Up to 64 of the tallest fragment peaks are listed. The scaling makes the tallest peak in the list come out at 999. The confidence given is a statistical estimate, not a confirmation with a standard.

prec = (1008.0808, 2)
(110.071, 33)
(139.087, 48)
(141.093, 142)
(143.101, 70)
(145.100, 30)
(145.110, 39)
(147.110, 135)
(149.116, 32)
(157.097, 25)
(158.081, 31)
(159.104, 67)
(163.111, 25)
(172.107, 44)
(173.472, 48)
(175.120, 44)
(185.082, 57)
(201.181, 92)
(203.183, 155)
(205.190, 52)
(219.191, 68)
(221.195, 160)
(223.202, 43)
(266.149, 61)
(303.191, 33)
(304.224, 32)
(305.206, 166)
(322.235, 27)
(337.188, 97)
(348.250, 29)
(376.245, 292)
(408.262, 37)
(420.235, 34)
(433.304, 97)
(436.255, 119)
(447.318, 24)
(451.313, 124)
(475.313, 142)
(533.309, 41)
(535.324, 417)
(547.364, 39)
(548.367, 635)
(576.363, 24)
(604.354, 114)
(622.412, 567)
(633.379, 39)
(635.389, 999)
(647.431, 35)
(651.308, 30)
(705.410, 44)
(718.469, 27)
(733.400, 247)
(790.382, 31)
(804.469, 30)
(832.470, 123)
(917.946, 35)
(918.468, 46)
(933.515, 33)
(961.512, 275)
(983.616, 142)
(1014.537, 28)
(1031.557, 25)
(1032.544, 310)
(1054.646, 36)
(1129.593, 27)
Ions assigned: {"y2": 548.367, "b7": 1032.544, "b1": 376.245, "b6": 961.512, "b4": 733.400, "b2": 475.313, "y7": 983.616, "y1": 451.313, "b5": 832.470, "b3": 604.354, "y1-H2O": 433.304, "int(APP)": 266.149, "y8": 1054.646, "y3": 647.431, "a6": 933.515, "a5": 804.469, "a1": 348.250, "b7-H2O": 1014.537, "b8": 1129.593, "y4": 718.469, "a2": 447.318, "a3": 576.363}
ID: (+304.21)-AVEEVEAPPAAVPK(+304.21) (confident, 99%)
Explained intensity: 40% | Backbone bonds with an ion: 12 of 13 | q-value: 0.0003 | Neutral mass: 2014.147 Da | Order not fixed by the main ion series: P9-A10

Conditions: The analysed material came from Sus scrofa domesticus. Sample details: run type: fraction series; strain: Duroc x Landrace x Large White crossbred; material: longissimus dorsi skeletal muscle; multiplexed diets: control (1.31% lysine), lysine deficiency (0.83% lysine), lysine rescue, pooled reference; fraction: 8. Proteins were proteolysed with trypsin. MS instrument: Orbitrap Fusion | fragmentation: HCD.